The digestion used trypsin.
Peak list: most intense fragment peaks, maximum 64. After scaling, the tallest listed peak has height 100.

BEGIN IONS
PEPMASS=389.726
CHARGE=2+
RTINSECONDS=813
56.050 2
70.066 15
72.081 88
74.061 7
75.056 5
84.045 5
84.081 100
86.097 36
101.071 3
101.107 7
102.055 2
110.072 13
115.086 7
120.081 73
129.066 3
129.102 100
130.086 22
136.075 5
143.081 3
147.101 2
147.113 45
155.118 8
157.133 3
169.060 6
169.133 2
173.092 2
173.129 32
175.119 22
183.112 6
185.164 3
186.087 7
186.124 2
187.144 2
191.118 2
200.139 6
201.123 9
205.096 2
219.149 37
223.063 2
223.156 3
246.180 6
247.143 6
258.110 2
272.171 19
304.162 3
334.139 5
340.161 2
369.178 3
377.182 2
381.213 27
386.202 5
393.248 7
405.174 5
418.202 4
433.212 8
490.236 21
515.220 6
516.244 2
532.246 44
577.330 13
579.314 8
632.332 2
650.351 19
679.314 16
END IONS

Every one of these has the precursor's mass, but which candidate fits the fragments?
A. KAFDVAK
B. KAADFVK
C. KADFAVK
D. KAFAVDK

Option: B; peptide: KAADFVK.

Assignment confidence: 98%
Annotated peaks: 72.081 is immonium V; 84.081 is immonium K-NH3; 101.107 is a1; 120.081 is immonium F; 129.102 is y1-H2O; 130.086 is y1-NH3; 147.113 is y1; 183.112 is b2-NH3; 200.139 is b2; 246.180 is y2; 334.139 is internal ADF; 369.178 is b4-NH3; 381.213 is precursor-NH3^2; 386.202 is b4; 393.248 is y3; 405.174 is internal AADF; 516.244 is b5-NH3; 579.314 is y5; 632.332 is b6; 650.351 is y6